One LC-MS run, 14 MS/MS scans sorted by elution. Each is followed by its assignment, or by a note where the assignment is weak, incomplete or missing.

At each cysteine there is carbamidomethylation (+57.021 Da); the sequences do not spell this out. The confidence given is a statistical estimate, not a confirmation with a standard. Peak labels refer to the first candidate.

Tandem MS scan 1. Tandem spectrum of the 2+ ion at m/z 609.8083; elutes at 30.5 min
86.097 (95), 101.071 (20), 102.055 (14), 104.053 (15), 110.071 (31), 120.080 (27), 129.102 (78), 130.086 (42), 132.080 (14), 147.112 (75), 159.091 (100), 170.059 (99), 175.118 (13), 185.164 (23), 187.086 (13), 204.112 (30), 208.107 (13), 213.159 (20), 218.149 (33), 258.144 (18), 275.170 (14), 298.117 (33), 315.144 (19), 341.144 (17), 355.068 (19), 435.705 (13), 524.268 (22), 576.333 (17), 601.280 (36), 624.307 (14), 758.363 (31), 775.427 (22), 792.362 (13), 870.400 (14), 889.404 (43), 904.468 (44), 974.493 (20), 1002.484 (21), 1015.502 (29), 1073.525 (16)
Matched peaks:
147.112: y1
275.170: y2
576.333: y5
775.427: y7
904.468: y8
315.144: b2
129.102: y1-H2O
130.086: y1-NH3
258.144: y2-NH3
1015.502: y9-NH3
298.117: b2-NH3
86.097: imm(L/I)
101.071: imm(Q)
102.055: imm(E)
159.091: imm(W)
Candidate: WQEAQSTLQK
Reliability: 0.99
Molecular formula: C53H83N15O18
Precursor error: -1.6 ppm
Intensity explained: 50%
Cleavages seen: 5 of 9
Species: Sparus aurata

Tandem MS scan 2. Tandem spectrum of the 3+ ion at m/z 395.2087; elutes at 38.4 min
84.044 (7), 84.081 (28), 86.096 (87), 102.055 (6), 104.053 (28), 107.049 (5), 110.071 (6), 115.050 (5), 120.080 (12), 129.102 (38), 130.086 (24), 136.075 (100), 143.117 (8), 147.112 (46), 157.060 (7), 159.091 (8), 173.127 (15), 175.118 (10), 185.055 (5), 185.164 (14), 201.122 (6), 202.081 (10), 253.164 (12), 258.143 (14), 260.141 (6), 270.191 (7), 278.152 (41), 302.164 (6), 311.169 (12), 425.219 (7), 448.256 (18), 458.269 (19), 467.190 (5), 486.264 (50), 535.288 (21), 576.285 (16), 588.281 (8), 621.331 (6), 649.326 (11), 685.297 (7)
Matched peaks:
147.112: y1
278.152: y2
448.256: y4
535.288: y5
270.191: b2
486.264: b4
649.326: b5
129.102: y1-H2O
130.086: y1-NH3
260.141: y2-H2O
253.164: b2-NH3
458.269: a4
621.331: a5
258.143: int. SGL
84.044: imm(E-H2O)
84.081: imm(K-NH3)
86.096: imm(L/I)
102.055: imm(E)
104.053: imm(M)
136.075: imm(Y)
Candidate: LRSEYSGLMK
Reliability: 0.99
Molecular formula: C51H86N14O16S
Precursor error: -2.0 ppm
Intensity explained: 77%
Cleavages seen: 6 of 9
Species: Sparus aurata

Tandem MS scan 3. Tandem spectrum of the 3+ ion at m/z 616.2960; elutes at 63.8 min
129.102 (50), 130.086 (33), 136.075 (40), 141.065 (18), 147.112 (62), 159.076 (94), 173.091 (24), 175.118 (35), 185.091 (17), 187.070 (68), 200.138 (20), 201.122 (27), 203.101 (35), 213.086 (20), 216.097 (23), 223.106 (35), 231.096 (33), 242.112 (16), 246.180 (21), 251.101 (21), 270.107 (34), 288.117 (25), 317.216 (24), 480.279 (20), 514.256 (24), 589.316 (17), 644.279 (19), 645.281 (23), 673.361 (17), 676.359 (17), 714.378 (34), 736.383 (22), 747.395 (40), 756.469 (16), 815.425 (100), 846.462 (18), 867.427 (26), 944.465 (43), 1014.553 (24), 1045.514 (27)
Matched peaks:
147.112: y1
589.316: y5
736.383: y6
129.102: y1-H2O
130.086: y1-NH3
Candidate: NAEHESLQTTFIEAEK
Reliability: 0.60
Next best: something else, probability 0.40

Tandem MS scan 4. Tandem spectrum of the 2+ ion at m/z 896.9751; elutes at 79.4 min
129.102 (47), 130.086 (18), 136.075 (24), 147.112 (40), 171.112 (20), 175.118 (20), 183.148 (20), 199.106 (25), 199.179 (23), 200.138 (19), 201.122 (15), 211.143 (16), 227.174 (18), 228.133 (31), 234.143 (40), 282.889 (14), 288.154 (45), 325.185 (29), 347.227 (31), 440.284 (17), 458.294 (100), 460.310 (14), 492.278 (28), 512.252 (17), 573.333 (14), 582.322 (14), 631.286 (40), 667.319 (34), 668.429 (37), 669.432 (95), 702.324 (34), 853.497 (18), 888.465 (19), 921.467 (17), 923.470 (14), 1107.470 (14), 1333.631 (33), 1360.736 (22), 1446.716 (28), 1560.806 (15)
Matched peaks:
147.112: y1
234.143: y2
347.227: y3
460.310: y4
227.174: b2
1333.631: b11
667.319: b11++
1446.716: b12
129.102: y1-H2O
130.086: y1-NH3
199.179: a2
888.465: precursor-NH3++
Candidate: ILFSSRDEQQEILSK
Reliability: 0.90
Molecular formula: C78H129N21O27
Precursor error: -0.6 ppm
Intensity explained: 31%
Cleavages seen: 5 of 14
Species: Sparus aurata

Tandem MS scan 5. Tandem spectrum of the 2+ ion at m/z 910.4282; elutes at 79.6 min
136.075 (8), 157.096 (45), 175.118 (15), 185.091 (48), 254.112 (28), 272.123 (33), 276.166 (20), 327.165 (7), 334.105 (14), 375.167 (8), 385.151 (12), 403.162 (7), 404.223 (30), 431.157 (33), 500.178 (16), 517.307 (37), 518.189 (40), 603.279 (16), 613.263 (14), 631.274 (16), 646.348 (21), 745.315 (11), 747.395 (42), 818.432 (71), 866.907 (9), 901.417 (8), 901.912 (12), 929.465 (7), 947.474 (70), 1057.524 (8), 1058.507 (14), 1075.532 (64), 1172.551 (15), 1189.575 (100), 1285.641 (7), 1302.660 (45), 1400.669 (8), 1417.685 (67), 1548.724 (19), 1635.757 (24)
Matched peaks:
175.118: y1
276.166: y2
404.223: y3
517.307: y4
646.348: y5
747.395: y6
818.432: y7
947.474: y8
1075.532: y9
1189.575: y10
1302.660: y11
1417.685: y12
1548.724: y13
1635.757: y14
866.907: y15++
185.091: b2
272.123: b3
403.162: b4
518.189: b5
631.274: b6
745.315: b7
929.465: y8-H2O
1057.524: y9-H2O
1058.507: y9-NH3
1172.551: y10-NH3
1285.641: y11-NH3
1400.669: y12-NH3
254.112: b3-H2O
385.151: b4-H2O
500.178: b5-H2O
613.263: b6-H2O
157.096: a2
375.167: a4
603.279: a6
901.417: precursor-H2O++
901.912: precursor-NH3++
334.105: int. SMD
431.157: int. PSMD
Candidate: SPSMDLNQEATELQTR
Reliability: 0.99
Molecular formula: C73H122N22O30S
Precursor error: +0.0 ppm
Intensity explained: 99%
Cleavages seen: 15 of 15
Species: Sparus aurata

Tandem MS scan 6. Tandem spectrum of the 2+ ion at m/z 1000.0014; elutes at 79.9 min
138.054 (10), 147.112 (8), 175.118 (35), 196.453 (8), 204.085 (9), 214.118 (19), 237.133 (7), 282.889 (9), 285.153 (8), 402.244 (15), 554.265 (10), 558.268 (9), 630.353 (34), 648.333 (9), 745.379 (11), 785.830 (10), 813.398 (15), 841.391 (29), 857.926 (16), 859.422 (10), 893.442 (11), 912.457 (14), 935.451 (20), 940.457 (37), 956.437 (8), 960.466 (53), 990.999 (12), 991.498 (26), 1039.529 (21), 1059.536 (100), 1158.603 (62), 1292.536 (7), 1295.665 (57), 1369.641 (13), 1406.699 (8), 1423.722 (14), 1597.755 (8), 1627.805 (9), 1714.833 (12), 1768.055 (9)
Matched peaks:
175.118: y1
402.244: y3
630.353: y5
745.379: y6
859.422: y7
960.466: y8
1059.536: y9
1158.603: y10
1295.665: y11
648.333: y11++
1423.722: y12
1627.805: y14
1714.833: y15
857.926: y15++
893.442: y16++
214.118: b3
285.153: b4
841.391: b9
940.457: b10
1039.529: b11
1369.641: b14
1597.755: b16
1406.699: y12-NH3
558.268: b7-H2O
813.398: a9
912.457: a10
990.999: precursor-H2O++
237.133: int. HV
991.498: precursor-H2O++ isotope
Candidate: GGVASGFQHVVTNDVEVQR
Reliability: 0.99
Molecular formula: C85H135N27O29
Precursor error: -1.8 ppm
Intensity explained: 86%
Cleavages seen: 13 of 18
Species: Sparus aurata

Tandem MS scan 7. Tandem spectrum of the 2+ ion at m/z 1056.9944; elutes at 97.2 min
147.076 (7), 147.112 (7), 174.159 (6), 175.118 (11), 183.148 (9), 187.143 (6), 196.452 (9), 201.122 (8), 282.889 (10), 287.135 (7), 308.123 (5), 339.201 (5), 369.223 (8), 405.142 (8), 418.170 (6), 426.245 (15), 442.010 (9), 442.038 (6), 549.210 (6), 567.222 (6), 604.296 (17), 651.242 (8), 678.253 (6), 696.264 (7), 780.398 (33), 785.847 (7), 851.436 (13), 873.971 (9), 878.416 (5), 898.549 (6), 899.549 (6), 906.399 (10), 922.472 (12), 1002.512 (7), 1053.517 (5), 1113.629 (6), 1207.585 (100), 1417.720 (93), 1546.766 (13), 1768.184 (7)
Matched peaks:
175.118: y1
369.223: y3
426.245: y4
780.398: y7
851.436: y8
922.472: y9
1053.517: y10
1207.585: y12
604.296: y12++
1417.720: y14
1546.766: y15
567.222: b6
696.264: b7
906.399: b9
418.170: b5-H2O
549.210: b6-H2O
678.253: b7-H2O
308.123: int. YSG
405.142: int. SGME
Candidate: GAYSGMEPLPGMAAPQEGPPR
Reliability: 0.99
Molecular formula: C91H141N25O29S2
Precursor error: -1.2 ppm
Intensity explained: 71%
Cleavages seen: 10 of 20
Species: Sparus aurata

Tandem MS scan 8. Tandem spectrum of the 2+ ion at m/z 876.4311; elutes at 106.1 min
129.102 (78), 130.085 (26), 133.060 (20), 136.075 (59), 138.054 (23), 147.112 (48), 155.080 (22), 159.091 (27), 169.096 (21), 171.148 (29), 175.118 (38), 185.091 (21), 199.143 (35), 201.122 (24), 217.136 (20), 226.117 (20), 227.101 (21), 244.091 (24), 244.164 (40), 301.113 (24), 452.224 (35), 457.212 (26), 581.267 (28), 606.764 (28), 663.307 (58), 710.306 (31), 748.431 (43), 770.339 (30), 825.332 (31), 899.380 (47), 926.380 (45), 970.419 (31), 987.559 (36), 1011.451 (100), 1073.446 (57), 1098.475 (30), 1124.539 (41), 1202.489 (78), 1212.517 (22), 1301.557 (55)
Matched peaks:
147.112: y1
663.307: y6
1011.451: y9
1124.539: y10
129.102: y1-H2O
130.085: y1-NH3
201.122: y2-NH3
301.113: int. NGE
136.075: imm(Y)
Candidate: ITNGELLGQYMQDAAK
Reliability: 0.90
Molecular formula: C75H122N20O26S
Precursor error: -4.8 ppm
Intensity explained: 31%
Cleavages seen: 4 of 15
Species: Sparus aurata
Probable co-eluting peptide: ARDNPSEEAQNLVEFTDEEGYGR (3+), giving y1 175.118, y4 452.224, b4 457.212, y5 581.267, y6 710.306, b7 770.339, y7 825.332, b8 899.380, y8 926.380, b9 970.419, y9 1073.446, b10 1098.475, y10 1202.489, b11 1212.517, y11 1301.557

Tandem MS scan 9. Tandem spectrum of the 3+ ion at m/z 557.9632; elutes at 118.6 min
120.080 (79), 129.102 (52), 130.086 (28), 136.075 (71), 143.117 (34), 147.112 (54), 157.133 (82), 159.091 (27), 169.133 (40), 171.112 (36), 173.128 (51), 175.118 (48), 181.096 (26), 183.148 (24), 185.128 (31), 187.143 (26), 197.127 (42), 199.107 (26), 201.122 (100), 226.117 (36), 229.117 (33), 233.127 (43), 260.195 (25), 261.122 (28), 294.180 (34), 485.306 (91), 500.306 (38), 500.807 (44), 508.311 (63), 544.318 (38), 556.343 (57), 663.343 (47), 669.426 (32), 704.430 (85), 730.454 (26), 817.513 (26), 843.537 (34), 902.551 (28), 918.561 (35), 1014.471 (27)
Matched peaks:
147.112: y1
260.195: y2
485.306: y4
556.343: y5
669.426: y6
185.128: b2
129.102: y1-H2O
130.086: y1-NH3
157.133: a2
136.075: imm(Y)
159.091: imm(W)
Candidate: ALPYWNEEIAPQIK
Reliability: 0.90
Molecular formula: C79H118N18O22
Precursor error: +0.6 ppm
Intensity explained: 31%
Cleavages seen: 6 of 13
Species: Sparus aurata
Probable co-eluting peptide: VPTLPVITFK (2+), giving b2 197.127, y2 294.180, b5 508.311, y6 704.430, y7 817.513, y8 918.561

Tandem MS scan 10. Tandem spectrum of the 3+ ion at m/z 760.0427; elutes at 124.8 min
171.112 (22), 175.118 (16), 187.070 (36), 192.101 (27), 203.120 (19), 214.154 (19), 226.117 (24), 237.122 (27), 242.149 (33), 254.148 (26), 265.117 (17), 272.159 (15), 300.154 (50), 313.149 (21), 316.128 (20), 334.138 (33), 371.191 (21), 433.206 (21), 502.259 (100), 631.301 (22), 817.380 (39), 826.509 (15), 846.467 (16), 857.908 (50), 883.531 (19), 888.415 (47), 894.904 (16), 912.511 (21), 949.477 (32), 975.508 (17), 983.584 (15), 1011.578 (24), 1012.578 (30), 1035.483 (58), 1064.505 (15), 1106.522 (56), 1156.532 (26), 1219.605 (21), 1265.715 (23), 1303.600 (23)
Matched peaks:
433.206: y7++
1156.532: y10
1303.600: y11
857.908: y15++
265.117: b2
975.508: b9
334.138: b3-H2O
237.122: a2
Candidate: YTSVIPTNVFGPHDNFNIDK
Reliability: 0.90
Molecular formula: C104H152N26O32
Precursor error: -0.1 ppm
Intensity explained: 19%
Cleavages seen: 5 of 19
Species: Sparus aurata

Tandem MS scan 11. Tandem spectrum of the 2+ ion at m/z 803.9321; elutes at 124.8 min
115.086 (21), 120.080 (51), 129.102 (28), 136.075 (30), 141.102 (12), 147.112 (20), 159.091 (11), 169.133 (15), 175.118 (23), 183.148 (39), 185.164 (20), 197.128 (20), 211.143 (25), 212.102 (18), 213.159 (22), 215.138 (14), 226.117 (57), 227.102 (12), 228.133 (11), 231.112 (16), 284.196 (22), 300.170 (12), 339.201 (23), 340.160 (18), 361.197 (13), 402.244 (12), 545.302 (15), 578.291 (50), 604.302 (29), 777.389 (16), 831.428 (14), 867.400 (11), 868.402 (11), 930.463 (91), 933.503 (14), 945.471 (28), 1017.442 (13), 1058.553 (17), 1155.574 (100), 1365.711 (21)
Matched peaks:
175.118: y1
361.197: y2
930.463: y7
1155.574: y9
578.291: y9++
1365.711: y11
339.201: b4
159.091: imm(W)
Candidate: AGIPLPQPTLEEWR
Reliability: 0.90
Molecular formula: C74H115N19O21
Precursor error: -1.1 ppm
Intensity explained: 33%
Cleavages seen: 6 of 13
Species: Sparus aurata

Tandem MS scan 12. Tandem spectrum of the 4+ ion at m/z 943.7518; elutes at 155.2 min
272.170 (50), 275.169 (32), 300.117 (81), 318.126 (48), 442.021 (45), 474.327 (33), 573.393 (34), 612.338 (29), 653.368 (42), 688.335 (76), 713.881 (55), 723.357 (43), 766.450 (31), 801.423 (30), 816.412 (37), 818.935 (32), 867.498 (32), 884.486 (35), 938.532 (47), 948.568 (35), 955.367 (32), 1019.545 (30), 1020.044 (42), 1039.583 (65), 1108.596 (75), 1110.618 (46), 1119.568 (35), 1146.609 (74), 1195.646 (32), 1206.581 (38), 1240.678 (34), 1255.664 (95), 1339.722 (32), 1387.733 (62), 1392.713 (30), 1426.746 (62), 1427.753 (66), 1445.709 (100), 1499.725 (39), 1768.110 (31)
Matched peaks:
275.169: y2
653.368: y5
766.450: y6
867.498: y7
938.532: y8
1039.583: y9
1110.618: y10
1339.722: y12
1426.746: y13
713.881: y13++
1019.545: y19++
318.126: b3
818.935: y15-NH3++
300.117: b3-H2O
1020.044: y19++ isotope
1427.753: y13 isotope
Candidate: TSELNSTIFRLETELAEALQVSTQATATLHLQQK
Reliability: 0.90
Molecular formula: C163H271N45O57
Precursor error: +2.4 ppm
Intensity explained: 40%
Cleavages seen: 11 of 33
Species: Sparus aurata

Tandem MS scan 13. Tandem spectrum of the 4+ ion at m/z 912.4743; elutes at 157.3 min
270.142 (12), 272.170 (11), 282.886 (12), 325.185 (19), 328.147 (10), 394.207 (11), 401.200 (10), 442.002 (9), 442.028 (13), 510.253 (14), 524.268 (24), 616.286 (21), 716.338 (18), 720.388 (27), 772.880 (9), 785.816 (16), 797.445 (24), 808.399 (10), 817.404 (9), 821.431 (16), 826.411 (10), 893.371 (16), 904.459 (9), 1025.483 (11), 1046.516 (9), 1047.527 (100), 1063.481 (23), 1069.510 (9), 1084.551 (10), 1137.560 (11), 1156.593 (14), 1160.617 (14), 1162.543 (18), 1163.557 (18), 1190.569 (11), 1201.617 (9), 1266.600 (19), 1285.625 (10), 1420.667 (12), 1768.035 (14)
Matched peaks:
510.253: y4
720.388: y6
821.431: y7
1047.527: y9
524.268: y9++
1160.617: y10
893.371: b7
1063.481: b9
1162.543: b10
616.286: b11-H2O++
716.338: b13-H2O++
772.880: b14-H2O++
1156.593: b21-NH3++
325.185: int. PIN
328.147: int. PET
1163.557: b10 isotope
Candidate: FPDRDFDGLVSISLSLLEPINSALPETPIFTDK
Reliability: 0.90
Molecular formula: C167H260N38O53
Precursor error: -3.8 ppm
Intensity explained: 56%
Cleavages seen: 8 of 32
Species: Sparus aurata

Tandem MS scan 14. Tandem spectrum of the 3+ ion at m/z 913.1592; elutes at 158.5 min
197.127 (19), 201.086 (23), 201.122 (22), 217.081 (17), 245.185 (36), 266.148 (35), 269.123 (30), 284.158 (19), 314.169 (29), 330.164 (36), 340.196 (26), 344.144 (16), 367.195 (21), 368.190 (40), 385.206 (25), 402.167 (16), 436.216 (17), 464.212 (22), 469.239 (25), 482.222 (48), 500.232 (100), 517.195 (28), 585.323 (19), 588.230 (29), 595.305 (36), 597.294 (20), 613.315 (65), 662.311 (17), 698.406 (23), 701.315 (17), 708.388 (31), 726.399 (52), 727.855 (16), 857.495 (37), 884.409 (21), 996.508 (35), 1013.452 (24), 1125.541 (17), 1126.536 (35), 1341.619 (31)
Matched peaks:
245.185: y2
857.495: y8
269.123: b3
368.190: b4
469.239: b5
597.294: b6
996.508: b10
1125.541: b11
1341.619: b13
340.196: a4
266.148: int. PSV-H2O
284.158: int. PSV
314.169: int. ELA
330.164: int. IES
385.206: int. PSVT
500.232: int. PSVTD
613.315: int. PSVTDL
Candidate: GNPVTQTANIESELAELLPSVTDLLL
Reliability: 0.90
Molecular formula: C120H201N29O43
Precursor error: +4.5 ppm
Intensity explained: 52%
Cleavages seen: 9 of 25
Species: Sparus aurata

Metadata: Material from Sparus aurata was analysed. Gilthead seabream were exposed to mild and more intense levels of different stressors (overcrowding, repeated net-handling, hypoxia) in triplicate tanks, with four fish per tank sampled. Skin mucus proteomes were profiled by shotgun proteomics to find minimally invasive stress biomarkers and stress-related pathway changes. Sample details: material: skin mucus; treatment: hypoxia. Digested with trypsin. The experiment used Q Exactive as its mass spectrometer.